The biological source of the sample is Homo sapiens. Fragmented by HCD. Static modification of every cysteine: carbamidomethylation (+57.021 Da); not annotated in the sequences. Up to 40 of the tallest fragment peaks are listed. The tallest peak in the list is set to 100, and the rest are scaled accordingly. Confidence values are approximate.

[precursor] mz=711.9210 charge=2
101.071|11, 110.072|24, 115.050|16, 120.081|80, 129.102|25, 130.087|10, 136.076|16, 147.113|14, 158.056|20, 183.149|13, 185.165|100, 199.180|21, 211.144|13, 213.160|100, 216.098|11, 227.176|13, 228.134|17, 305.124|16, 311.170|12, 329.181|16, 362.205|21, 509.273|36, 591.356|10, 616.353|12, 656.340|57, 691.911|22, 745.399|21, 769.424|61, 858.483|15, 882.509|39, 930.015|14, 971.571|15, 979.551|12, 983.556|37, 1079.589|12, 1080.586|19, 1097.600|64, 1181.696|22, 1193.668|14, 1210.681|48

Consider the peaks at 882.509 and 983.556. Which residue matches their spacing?
Spacing 101.047 -> threonine (T), residue mass 101.048.

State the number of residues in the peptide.
It has 12 residues.

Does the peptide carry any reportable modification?
No.

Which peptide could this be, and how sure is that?
VLLNTLLFFNTK (prob. 0.99)

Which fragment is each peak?
120.08: Imm-F; 129.10: y1-H2O; 130.09: y1-NH3; 147.11: y1; 185.17: a2; 199.18: int(LL-CO); 213.16: b2; 216.10: int(NT); 227.18: int(LL); 228.13: int(LN); 311.17: int(LNT-H2O); 329.18: int(LNT); 362.21: y3; 509.27: y4; 656.34: y5; 769.42: y6; 882.51: y7; 983.56: y8; 1079.59: y9-H2O; 1097.60: y9; 1193.67: y10-NH3; 1210.68: y10

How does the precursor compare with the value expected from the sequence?
Expected m/z 711.9214; deviation -0.6 ppm.

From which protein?
Zinc finger MYM-type protein 4 (ZMYM4, Q5VZL5), residues 1378 to 1389.

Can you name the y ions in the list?
y1, y3, y4, y5, y6, y7, y8, y9 and y10.